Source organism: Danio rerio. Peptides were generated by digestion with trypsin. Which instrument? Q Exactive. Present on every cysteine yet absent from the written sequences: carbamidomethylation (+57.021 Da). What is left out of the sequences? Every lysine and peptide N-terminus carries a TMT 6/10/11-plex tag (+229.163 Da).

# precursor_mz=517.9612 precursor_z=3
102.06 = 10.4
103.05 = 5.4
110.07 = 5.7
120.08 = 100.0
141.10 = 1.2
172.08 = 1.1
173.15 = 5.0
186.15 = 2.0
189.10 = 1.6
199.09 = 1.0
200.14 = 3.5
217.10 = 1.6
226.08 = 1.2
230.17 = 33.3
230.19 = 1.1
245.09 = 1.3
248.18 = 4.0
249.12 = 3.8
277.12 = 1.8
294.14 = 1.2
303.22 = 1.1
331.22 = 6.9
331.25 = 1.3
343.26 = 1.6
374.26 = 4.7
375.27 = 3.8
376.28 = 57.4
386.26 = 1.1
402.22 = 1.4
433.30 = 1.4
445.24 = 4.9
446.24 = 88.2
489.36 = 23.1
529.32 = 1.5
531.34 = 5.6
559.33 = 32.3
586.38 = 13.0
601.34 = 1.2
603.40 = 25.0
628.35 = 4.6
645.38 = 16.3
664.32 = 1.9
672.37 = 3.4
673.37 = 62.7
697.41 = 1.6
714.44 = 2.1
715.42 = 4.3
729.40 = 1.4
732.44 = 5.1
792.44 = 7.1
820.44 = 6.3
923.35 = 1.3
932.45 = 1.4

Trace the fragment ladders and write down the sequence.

The precursor sits at m/z 517.9612 with charge 3+, so the neutral mass is 1550.862 Da.

From the C-terminus, the y series, with water plus one proton (19.018) as its origin:
y1 376.28: +357.26 = K(+229.16)
y2 489.36: +113.08 = L/I
y3 603.40: +114.04 = N
y4 732.44: +129.04 = E
MH+ exceeds the last y ion by 819.43, corresponding to a gap, not read here

b ladder, starting at 1.007 for a proton, read from the N-terminus:
b1 331.22: +330.21 = T with the terminal +229.16
b2 446.24: +115.02 = D
b3 559.33: +113.09 = L/I
b4 673.37: +114.04 = N
b5 820.44: +147.07 = F

With a calculated mass of 1550.871 Da, TDLNFENLK is the matched peptide. These steps cannot tell L from I.

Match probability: 99%
Peak labels:
102.06  immonium E
120.08  immonium F
230.17  tag ion
249.12  int(FE-CO)
277.12  int(FE)
303.22  a1
331.22  b1
376.28  y1
446.24  b2
489.36  y2
531.34  a3
559.33  b3
586.38  y3-NH3
603.40  y3
645.38  a4
673.37  b4
714.44  y4-H2O
715.42  y4-NH3
732.44  y4
792.44  a5
820.44  b5
932.45  b6-NH3